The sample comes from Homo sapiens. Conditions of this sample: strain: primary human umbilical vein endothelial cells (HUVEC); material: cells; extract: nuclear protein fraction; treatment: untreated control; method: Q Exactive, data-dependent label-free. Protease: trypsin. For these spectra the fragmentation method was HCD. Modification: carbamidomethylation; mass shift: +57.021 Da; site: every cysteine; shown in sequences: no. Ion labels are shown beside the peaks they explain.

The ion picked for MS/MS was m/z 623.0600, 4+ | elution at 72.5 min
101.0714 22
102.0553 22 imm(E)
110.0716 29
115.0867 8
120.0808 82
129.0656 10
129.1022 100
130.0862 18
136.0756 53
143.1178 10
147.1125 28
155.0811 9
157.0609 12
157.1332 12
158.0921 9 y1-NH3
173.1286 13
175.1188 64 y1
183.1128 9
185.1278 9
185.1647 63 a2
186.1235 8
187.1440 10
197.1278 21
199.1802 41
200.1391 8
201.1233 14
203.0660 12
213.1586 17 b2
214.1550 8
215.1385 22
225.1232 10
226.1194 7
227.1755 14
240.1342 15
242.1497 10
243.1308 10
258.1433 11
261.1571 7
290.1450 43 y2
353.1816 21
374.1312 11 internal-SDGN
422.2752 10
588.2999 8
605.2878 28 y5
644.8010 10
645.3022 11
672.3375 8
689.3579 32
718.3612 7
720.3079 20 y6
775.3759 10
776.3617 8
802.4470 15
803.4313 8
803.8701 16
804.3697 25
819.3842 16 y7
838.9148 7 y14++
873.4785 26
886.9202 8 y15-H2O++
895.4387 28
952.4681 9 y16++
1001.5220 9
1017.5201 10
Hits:
#1 LVSDGNINSDRIQ[Deamidated]EKVDSIDDR | low
#2 LVSDGN[Deamidated]INSDRIQEKVDSIDDR | very low
#3 LVSDGNIN[Deamidated]SDRIQEKVDSIDDR | very low
#4 LVSDGNINSDRIQEKVDSIDDR via the M+1 peak | very low
Source protein: Spectrin beta chain, non-erythrocytic 1 (SPTBN1, Q01082); Location: 1235-1256; Species: Homo sapiens; Precursor neutral mass: 2488.211 Da